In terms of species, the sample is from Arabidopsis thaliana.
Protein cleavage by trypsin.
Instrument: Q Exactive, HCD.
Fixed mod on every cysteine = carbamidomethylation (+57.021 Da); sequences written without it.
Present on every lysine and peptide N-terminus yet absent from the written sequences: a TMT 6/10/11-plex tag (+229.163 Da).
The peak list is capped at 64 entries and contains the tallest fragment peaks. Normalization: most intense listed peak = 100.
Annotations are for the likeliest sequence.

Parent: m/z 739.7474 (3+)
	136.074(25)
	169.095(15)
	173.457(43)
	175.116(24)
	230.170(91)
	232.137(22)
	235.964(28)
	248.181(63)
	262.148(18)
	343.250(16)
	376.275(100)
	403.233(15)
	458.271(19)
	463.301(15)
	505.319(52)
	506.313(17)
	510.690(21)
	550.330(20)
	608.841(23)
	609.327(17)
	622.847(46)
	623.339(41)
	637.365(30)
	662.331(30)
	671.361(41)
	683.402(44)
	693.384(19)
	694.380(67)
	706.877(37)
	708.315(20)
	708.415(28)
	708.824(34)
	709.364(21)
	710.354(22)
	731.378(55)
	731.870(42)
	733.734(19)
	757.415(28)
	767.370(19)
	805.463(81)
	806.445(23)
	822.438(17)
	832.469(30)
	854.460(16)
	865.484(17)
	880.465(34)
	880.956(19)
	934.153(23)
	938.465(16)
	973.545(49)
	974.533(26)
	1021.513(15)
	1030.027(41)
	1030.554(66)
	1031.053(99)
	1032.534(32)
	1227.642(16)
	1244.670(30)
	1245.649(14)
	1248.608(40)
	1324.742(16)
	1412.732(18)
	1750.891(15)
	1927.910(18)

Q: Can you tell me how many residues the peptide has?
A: Residue count: 17.

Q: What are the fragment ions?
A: 376.28 is y1, 463.30 is y2, 550.33 is y3, 637.37 is y4, 708.42 is y5, 805.46 is y6, 403.23 is y6^2, 973.55 is y8, 880.47 is y15^2, 343.25 is b1, 458.27 is b2, 1244.67 is b9, 622.85 is b9^2, 671.36 is b10^2, 1412.73 is b11, 706.88 is b11^2, 1248.61 is y10-17, 1227.64 is b9-17, 733.73 is p-18^3, 136.07 is Y immonium, 230.17 is cleaved tag

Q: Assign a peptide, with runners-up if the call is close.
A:
- LDGRPLAYEPAPASSSK (confident, 99%)